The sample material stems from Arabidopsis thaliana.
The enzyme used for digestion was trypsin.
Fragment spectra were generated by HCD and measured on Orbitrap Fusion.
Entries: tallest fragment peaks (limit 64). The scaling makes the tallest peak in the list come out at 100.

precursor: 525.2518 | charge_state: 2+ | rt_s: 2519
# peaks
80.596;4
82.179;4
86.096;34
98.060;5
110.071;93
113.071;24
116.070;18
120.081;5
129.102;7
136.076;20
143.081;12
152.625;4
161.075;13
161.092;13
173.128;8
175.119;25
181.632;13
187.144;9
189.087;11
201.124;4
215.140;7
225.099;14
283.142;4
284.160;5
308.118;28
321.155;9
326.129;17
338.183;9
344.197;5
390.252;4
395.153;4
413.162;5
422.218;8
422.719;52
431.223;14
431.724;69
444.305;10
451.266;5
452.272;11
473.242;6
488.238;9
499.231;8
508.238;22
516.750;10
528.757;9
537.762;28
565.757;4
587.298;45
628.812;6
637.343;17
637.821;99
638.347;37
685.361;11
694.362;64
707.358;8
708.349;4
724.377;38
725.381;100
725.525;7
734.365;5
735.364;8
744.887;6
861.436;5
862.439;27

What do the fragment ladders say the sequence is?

At charge 2+, a precursor m/z of 525.2518 gives a neutral mass of 1048.489 Da.

y series, C-terminal end first, starting from the mass of water plus a proton (19.018):
y1 175.119: +156.101 = R
y2 338.183: +163.064 = Y
y3 451.266: +113.083 = L/I
y4 637.343: +186.077 = W
y5 724.377: +87.034 = S
y6 861.436: +137.059 = H
Delta mass, final y ion to intact peptide (MH+): 188.06 = tentatively G + M, or S + T, order unknown

The b ladder begins at 1.007 (a proton) and is read from the N-terminus:
b? 326.129: +325.122 = a gap that this step does not resolve
b? 413.162: +87.033 = S

Reading, N- to C-terminus: <gap 188.06>HSWLYR (unresolved stretches are given as masses). Leu and Ile weigh the same, so both are written L.

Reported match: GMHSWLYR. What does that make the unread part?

GM weighs 188.062, for the gap of 188.06.
The peptide's calculated mass is 1048.491 Da.

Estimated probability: 99%
Fragment matches:
y(1): 175.119
y(2): 338.183
y(3): 451.266
y(4): 637.343
y(5): 724.377
y(6): 861.436
y(6)²⁺: 431.223
b(3): 326.129
b(4): 413.162
y(2)-NH3: 321.155
y(5)-NH3: 707.358
y(6)-H2O²⁺: 422.218
b(3)-H2O: 308.118
b(4)-H2O: 395.153
a(2): 161.075
imm. L/I: 86.096
imm. H: 110.071
imm. Y: 136.076